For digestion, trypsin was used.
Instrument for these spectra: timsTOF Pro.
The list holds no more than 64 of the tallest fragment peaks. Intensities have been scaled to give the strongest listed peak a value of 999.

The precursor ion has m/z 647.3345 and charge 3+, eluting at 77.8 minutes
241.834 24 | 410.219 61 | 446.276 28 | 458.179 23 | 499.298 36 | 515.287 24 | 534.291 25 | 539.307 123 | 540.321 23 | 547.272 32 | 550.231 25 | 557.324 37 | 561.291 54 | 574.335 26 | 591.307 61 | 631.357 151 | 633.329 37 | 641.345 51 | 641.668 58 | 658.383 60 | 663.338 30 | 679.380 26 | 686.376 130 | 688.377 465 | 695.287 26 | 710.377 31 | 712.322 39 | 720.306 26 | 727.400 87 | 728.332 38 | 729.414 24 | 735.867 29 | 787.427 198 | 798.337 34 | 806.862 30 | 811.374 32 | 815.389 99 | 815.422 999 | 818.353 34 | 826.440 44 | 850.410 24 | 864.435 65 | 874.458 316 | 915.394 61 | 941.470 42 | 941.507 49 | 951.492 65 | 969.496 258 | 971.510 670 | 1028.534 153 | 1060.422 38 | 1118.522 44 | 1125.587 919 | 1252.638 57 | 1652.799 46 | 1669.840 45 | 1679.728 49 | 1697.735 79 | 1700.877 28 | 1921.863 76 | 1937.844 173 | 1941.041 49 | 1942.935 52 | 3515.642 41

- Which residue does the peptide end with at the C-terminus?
  K, lysine.

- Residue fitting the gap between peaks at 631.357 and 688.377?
  The interval measures 57.020 and matches glycine (G), residue mass 57.021.

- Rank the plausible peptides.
  VRPWFEPGPWGGQWLK - 99%

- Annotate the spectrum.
  446.276,y3
539.307,b4
574.335,y4
631.357,y5
641.668,parent-NH3+++
658.383,a5
686.376,b5
688.377,y6
712.322,internal-PWGGQW
787.427,a6
815.422,b6
874.458,y7
951.492,b8-H2O
969.496,b8
971.510,y8
1028.534,y9
1125.587,y10
1252.638,b10

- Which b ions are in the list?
  b4, b5, b6, b8 and b10.